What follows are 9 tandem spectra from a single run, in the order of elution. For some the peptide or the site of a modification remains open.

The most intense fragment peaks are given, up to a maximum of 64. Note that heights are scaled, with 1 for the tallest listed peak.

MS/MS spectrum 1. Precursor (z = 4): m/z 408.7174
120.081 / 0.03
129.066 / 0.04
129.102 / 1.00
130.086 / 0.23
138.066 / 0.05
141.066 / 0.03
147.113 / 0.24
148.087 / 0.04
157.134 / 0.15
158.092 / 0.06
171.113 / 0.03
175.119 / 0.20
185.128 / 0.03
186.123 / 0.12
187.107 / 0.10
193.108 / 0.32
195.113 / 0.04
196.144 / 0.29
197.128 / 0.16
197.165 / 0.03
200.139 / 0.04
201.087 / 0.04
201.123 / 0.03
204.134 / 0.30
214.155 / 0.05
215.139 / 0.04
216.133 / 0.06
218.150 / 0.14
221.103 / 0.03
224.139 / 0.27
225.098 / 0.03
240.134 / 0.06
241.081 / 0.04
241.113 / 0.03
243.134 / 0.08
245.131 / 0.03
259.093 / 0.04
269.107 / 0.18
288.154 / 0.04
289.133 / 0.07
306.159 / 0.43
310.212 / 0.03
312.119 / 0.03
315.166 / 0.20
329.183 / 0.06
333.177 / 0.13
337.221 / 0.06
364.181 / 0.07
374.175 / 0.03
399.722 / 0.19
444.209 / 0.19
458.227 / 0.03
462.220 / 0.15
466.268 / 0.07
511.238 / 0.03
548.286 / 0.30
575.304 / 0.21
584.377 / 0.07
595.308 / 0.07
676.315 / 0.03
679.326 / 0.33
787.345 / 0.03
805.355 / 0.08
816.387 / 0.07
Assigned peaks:
  129.102 y1-H2O
  130.086 y1-NH3
  147.113 y1
  157.134 a2
  185.128 b2
  200.139 y2-H2O
  201.123 y2-NH3
  218.150 y2
  329.183 y3-H2O
  458.227 y4-H2O
  676.315 y6
  787.345 y7-H2O
  805.355 y7
Rank 1: ALKEGISKEEAEEAK
Reliability: 90%
Mass error: -0.5 ppm; Explained intensity: 27%; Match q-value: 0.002; Protein match: Large ribosomal subunit protein bL12 (rplL, A0A0B6AB14); Location: 93-107; Observed mass: 1630.840 Da

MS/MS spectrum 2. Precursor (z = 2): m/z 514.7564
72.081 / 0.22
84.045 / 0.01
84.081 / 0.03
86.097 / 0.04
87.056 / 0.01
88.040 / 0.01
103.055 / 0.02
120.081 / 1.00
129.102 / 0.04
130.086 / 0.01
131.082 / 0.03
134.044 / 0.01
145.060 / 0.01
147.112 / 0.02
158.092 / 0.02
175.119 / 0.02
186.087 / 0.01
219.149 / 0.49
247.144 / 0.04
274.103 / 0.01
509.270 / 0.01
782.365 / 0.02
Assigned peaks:
  72.081 Imm-V
  84.045 Imm-E-H2O
  84.081 Imm-K-NH3
  87.056 Imm-N
  120.081 Imm-F
  129.102 y1-H2O
  130.086 y1-NH3
  145.060 internal-SG
  147.112 y1
  219.149 a2
  247.144 b2
  274.103 internal-SGE
  509.270 y4
  782.365 y7
Rank 1: FVSGEFNTK
Reliability: 90%
Mass error: +0.8 ppm; Explained intensity: 92%; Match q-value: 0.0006; Observed mass: 1027.498 Da

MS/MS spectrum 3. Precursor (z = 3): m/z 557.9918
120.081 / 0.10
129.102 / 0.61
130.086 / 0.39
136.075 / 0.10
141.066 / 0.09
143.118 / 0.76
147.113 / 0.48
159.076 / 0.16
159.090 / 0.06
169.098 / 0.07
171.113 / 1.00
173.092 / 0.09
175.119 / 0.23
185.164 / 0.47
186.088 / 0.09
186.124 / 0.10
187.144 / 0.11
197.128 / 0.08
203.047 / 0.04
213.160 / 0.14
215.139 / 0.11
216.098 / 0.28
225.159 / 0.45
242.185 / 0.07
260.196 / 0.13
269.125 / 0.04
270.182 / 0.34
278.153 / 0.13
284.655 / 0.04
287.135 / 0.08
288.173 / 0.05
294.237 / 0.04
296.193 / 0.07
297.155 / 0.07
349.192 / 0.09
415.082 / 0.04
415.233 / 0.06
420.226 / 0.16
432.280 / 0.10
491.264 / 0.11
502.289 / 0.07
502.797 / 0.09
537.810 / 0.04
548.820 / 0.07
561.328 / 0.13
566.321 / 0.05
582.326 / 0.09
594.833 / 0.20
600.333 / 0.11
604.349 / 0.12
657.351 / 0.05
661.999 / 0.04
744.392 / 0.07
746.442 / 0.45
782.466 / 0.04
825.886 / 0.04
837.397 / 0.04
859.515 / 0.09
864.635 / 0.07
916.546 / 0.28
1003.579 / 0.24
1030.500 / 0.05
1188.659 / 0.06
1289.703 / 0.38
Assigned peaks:
  129.102 y1-H2O
  130.086 y1-NH3
  141.066 internal-TG-H2O
  143.118 a2
  147.113 y1
  159.076 internal-TG
  171.113 b2
  173.092 internal-TA
  185.164 internal-VI-CO
  186.088 internal-GGA
  186.124 internal-GK
  187.144 internal-IT-CO
  197.128 internal-IT-H2O
  213.160 internal-VI
  215.139 internal-IT
  216.098 internal-TGG
  242.185 a3
  260.196 y2
  270.182 b3
  287.135 internal-TGGA
  432.280 y4
  502.289 y10 2+
  537.810 y11 2+
  561.328 y5
  566.321 y12 2+
  594.833 y13 2+
  746.442 y7
  859.515 y8
  916.546 y9
  1003.579 y10
  1188.659 y13
  1289.703 y14
Rank 1: VAVITGGASGIGKETALK
Reliability: 99%
Mass error: -1.9 ppm; Explained intensity: 73%; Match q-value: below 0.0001; Protein match: Short chain dehydrogenase family protein (BG04_28, A0A0B6AXK1); Location: 6-23; Observed mass: 1670.954 Da

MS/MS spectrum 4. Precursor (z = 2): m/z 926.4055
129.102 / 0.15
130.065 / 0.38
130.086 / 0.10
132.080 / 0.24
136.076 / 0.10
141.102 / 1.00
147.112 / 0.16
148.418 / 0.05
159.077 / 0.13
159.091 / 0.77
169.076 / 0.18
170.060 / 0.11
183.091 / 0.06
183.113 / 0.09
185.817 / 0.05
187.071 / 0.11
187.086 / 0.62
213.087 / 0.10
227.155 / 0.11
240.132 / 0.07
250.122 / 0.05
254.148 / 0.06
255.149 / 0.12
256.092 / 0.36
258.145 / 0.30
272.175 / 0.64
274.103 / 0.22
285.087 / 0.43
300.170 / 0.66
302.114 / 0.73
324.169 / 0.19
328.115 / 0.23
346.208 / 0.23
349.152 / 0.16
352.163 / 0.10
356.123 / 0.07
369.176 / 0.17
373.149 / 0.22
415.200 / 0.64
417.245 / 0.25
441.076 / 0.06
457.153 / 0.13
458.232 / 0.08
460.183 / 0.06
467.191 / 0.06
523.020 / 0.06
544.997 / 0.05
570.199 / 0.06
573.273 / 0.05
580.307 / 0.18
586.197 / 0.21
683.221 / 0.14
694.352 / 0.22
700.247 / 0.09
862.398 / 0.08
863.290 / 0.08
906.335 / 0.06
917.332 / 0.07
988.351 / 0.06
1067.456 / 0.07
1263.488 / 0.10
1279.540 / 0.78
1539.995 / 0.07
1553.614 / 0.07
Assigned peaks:
  129.102 y1-H2O
  130.086 y1-NH3
  136.076 Imm-Y
  147.112 y1
  159.091 Imm-W
  256.092 internal-DAS-H2O
  258.145 y2-NH3
  272.175 a2
  274.103 internal-DAS
  300.170 b2
  328.115 internal-PDD
  346.208 y3
  349.152 internal-NYA
  373.149 internal-WDA
  415.200 b3
  417.245 y4
  457.153 internal-PDDE
  460.183 internal-WDAS
  573.273 b5
  580.307 y5
  586.197 internal-PDDEE
  694.352 y6
  1067.456 y9
  1279.540 y11
Rank 1: LWDASPDDEENYAAQK
Reliability: 99%
Mass error: +0.3 ppm; Explained intensity: 52%; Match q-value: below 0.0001; Protein match: OB-fold nucleic acid binding domain protein (BG04_2868, A0A0B6AMP1); Location: 50-65; Observed mass: 1850.796 Da

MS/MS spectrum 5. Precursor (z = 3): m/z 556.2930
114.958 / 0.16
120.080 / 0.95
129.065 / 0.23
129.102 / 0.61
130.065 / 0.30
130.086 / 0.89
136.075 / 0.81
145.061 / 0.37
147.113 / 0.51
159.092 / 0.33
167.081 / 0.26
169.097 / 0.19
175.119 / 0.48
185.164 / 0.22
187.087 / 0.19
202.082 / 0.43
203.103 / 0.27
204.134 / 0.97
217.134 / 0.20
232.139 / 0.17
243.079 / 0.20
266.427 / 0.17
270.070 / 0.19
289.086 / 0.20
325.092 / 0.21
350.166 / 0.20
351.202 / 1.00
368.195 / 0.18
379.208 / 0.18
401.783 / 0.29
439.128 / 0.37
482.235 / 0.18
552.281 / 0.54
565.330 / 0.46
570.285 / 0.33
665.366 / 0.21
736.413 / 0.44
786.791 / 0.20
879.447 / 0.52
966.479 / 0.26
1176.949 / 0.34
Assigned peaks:
  120.080 Imm-F
  129.065 internal-GA
  129.102 y1-H2O
  130.086 y1-NH3
  145.061 internal-SG
  147.113 y1
  202.082 internal-SGG
  203.103 b2
  204.134 y2
  351.202 y3
  565.330 y5
  570.285 b7-H2O
  879.447 y9
  966.479 y10
Rank 1: TTGLSGAISGGAETLFGK
Reliability: 90%
Mass error: -0.1 ppm; Explained intensity: 51%; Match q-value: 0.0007; Protein match: Protein-export membrane protein SecG (secG, A0A0B6AU95); Location: 27-44; Observed mass: 1665.857 Da

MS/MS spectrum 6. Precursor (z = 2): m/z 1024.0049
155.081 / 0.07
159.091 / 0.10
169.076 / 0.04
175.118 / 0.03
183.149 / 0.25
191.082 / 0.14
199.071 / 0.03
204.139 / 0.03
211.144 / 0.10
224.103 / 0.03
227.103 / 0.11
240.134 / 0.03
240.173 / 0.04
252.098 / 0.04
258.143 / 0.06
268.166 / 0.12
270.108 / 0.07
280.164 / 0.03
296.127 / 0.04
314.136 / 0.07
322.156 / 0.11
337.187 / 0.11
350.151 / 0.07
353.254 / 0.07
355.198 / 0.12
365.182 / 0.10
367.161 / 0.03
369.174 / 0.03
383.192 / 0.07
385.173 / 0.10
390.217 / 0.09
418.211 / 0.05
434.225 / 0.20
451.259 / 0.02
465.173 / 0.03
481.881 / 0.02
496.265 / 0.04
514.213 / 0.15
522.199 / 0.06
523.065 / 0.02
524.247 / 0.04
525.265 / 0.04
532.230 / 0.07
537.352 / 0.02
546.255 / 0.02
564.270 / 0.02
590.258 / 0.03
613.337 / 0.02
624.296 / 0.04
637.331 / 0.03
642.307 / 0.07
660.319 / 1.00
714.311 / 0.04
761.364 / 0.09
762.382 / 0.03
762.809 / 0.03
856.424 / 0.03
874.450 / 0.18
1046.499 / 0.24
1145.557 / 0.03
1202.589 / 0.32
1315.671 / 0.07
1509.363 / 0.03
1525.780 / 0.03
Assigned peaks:
  155.081 internal-GP
  159.091 Imm-W
  183.149 internal-PI-CO
  211.144 internal-PI
  227.103 internal-PE
  258.143 y2-H2O
  268.166 internal-GPI
  270.108 internal-DGP
  314.136 internal-PES
  322.156 a2
  350.151 b2
  383.192 internal-DGPI
  385.173 internal-PESA
  434.225 y4
  465.173 b3
  514.213 internal-PESAE
  522.199 b4
  642.307 y6-H2O
  660.319 y6
  761.364 y7
  874.450 y8
  1046.499 y10
  1145.557 y11
  1202.589 y12
  1315.671 y13
Rank 1: YWDGPIIGVGDLTPESAEK
Reliability: 99%
Mass error: +0.3 ppm; Explained intensity: 69%; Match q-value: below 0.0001; Protein match: Flavin oxidoreductase / NADH oxidase family protein (BG04_47, A0A0B6AV91); Location: 288-306; Observed mass: 2045.995 Da

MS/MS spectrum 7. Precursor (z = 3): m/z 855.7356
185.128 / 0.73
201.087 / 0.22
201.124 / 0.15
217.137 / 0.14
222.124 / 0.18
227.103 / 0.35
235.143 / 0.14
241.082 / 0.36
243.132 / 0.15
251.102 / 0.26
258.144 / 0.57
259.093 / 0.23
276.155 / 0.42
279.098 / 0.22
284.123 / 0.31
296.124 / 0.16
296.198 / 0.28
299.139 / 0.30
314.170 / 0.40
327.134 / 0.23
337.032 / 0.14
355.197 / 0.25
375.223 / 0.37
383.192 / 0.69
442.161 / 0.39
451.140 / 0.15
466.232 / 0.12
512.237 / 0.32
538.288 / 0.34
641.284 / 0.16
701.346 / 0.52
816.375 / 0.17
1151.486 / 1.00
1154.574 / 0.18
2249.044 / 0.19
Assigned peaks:
  185.128 b2
  201.087 internal-AE
  201.124 internal-LS
  227.103 internal-PE
  241.082 internal-EE-H2O
  243.132 internal-EL
  251.102 internal-DY-CO
  258.144 y2-H2O
  259.093 internal-EE
  276.155 y2
  279.098 internal-DY
  284.123 internal-PEG
  299.139 internal-YY-CO
  314.170 b3
  327.134 internal-YY
  375.223 y3
  383.192 internal-PEGV
  442.161 internal-YDY
  512.237 internal-PEGVE
  538.288 y4
  701.346 y5
  816.375 y6
  1151.486 y9
Rank 1: IAELSPEGVEEFLGDYDYYVEK
Reliability: 90%
Mass error: +0.1 ppm; Explained intensity: 81%; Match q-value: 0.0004; Protein match: Heme ABC exporter, ATP-binding protein CcmA (ccmA, A0A0B6AR74); Location: 515-536; Observed mass: 2564.185 Da

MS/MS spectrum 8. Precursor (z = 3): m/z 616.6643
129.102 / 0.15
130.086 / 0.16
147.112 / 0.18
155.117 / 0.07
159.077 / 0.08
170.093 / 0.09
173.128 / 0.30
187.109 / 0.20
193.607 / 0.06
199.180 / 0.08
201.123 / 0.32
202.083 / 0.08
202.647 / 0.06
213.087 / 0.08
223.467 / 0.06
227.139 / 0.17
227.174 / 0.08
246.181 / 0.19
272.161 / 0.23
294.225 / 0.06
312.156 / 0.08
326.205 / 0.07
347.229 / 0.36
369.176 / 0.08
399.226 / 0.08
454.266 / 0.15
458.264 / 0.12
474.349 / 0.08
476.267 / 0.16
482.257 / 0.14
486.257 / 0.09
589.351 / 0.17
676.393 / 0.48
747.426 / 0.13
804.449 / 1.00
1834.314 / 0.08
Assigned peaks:
  129.102 y1-H2O
  130.086 y1-NH3
  147.112 y1
  159.077 b2
  173.128 internal-LS-CO
  199.180 internal-IL-CO
  201.123 internal-LS
  202.083 internal-SN
  227.174 internal-IL
  246.181 y2
  272.161 b3
  347.229 y3
  399.226 internal-GILD
  458.264 y4-H2O
  476.267 y4
  482.257 b5-H2O
  589.351 y5
  676.393 y6
  747.426 y7
  804.449 y8
Rank 1: TGILDVLSNMGASIETVK
Reliability: 99%
Mass error: +0.0 ppm; Explained intensity: 75%; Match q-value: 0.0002; Protein match: 3-phosphoshikimate 1-carboxyvinyltransferase (aroA, A0A0B6AW60); Location: 259-276; Observed mass: 1846.971 Da

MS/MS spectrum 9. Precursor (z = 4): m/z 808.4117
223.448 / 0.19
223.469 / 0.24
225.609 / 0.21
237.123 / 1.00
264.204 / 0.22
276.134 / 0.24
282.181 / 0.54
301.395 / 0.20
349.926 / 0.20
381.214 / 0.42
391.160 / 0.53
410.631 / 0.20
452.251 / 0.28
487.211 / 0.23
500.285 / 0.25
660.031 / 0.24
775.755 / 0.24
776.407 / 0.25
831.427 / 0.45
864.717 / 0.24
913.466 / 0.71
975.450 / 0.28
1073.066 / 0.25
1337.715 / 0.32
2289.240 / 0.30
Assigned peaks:
  237.123 a2
  276.134 internal-FQ
  282.181 internal-PAL
  381.214 y3
  391.160 internal-FQD
  452.251 y4
  500.285 internal-PALFA
  776.407 y22 3+
  831.427 y16-NH3 2+
  913.466 y17 2+
  975.450 b10
Rank 1: TYEEGAGVPALFAVFQDVTGEAKDVALAYAK
Reliability: 60%
Observed mass: 3229.618 Da

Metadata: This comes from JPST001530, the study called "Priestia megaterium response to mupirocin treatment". The sample was taken from Priestia megaterium NBRC 15308 = ATCC 14581. Proteomic analysis of Priestia megaterium cells on a Q Exactive mass spectrometer. Experimental condition: strain: NBRC 15308 (ATCC 14581). The protease used was trypsin. Instrument for these spectra: Q Exactive.